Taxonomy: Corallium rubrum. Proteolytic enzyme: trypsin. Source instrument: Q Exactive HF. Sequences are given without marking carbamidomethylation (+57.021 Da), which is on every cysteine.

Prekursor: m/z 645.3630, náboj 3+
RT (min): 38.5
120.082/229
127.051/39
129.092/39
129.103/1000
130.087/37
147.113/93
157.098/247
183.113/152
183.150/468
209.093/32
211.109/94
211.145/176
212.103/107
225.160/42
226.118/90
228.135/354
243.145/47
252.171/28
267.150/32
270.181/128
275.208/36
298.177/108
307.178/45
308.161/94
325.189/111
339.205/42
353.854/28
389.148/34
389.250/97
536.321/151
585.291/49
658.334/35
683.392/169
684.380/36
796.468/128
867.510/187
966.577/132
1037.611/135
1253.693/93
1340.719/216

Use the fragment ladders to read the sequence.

For precursor m/z 645.3630 and charge 3+: neutral mass 1933.067 Da.

y-ion ladder, read starting at the C-terminus, from H2O plus a proton (19.018):
y1 147.113: +128.095 = K
y2 275.208: +128.095 = K
y3 389.250: +114.042 = N
y4 536.321: +147.071 = F
y5 683.392: +147.071 = F
y6 796.468: +113.076 = L/I
y7 867.510: +71.042 = A
y8 966.577: +99.067 = V
y9 1037.611: +71.034 = A
y11 1253.693: +216.082 = possibly D + T, or E + S
y12 1340.719: +87.026 = S
End of the y ladder to MH+: 593.36 = a gap of unknown composition

b series, reading in from the N-terminus, initial value a proton (1.007):
b ion 157.098: +156.091 = possibly R, or G + V
b ion 270.181: +113.083 = L/I

From b 270.181, y 1340.719 and the neutral mass: 324.18 = a gap of unknown composition

So far the sequence reads <gap 156.091>L<gap 324.18>S<gap 216.082>AVALFFNKK, with masses in place of the unread parts. L stands for leucine or isoleucine, which have the same mass.

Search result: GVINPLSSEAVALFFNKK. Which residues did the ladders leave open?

156.091 = GV (calculated 156.090)
324.18 = NPL (calculated 324.180)
216.082 = SE (calculated 216.075)
The peptide's calculated mass is 1933.067 Da.

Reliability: high
Annotation: immonium F 120.08 | a2 129.10 | y1-NH3 130.09 | y1 147.11 | b2 157.10 | internal-PL-CO 183.15 | internal-PL 211.15 | internal-NP 212.10 | internal-IN 228.14 | internal-NK 243.15 | b3-H2O 252.17 | b3 270.18 | y2 275.21 | internal-PLS 298.18 | internal-INP 325.19 | y3 389.25 | y4 536.32 | internal-PLSSEA 585.29 | y5 683.39 | y6 796.47 | y7 867.51 | y8 966.58 | y9 1037.61 | y11 1253.69 | y12 1340.72